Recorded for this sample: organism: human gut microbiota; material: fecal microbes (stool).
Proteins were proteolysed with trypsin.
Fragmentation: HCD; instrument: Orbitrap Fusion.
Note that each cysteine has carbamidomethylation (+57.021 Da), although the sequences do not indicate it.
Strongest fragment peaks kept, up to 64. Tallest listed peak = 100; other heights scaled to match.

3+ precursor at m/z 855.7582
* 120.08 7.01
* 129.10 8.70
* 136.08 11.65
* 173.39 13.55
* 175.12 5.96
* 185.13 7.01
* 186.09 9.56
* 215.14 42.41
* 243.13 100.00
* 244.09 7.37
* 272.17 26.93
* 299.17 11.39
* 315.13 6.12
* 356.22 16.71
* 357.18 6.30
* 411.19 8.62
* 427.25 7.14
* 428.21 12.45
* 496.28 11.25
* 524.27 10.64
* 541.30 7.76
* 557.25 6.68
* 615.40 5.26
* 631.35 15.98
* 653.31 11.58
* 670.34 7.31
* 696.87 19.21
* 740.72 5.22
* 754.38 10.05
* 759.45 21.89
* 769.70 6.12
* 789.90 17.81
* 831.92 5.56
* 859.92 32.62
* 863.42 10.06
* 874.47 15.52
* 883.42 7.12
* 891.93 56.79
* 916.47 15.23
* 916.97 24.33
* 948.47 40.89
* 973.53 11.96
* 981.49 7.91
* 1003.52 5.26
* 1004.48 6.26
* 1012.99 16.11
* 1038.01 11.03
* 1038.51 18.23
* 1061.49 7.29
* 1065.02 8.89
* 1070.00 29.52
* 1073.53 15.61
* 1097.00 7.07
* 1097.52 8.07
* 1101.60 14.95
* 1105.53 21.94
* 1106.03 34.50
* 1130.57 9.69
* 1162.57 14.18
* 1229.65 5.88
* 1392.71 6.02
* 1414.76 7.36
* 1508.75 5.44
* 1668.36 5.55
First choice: LEIANELGMSN[Deamidated]YQQVDKGNLTAR
Certainty: confident
Modified residues: deamidation on N11; Theoretical neutral mass: 2564.2541 Da; Cleavages seen: 16 of 22; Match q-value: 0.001
Fragment matches:
243.13	b2
891.93	y16^2
215.14	a2
948.47	y17^2
1106.03	y20^2 13C
1070.00	y19^2
1105.53	y20^2
759.45	y7
696.87	y12^2
356.22	b3
1012.99	y18^2
631.35	y6
874.47	y8
1101.60	y10
428.21	int EIAN
973.53	y9
136.08	Y immonium
653.31	b6-17
299.17	int IAN
524.27	b5-17
863.42	y15^2
754.38	y13^2
186.09	int AN
541.30	b5
244.09	int NE
670.34	b6
1061.49	y19-17^2
427.25	b4
883.42	y16-17^2
1097.00	y20-17^2
185.13	int IA
357.18	int NEL
315.13	int ANE
1392.71	y12
175.12	y1
1229.65	y11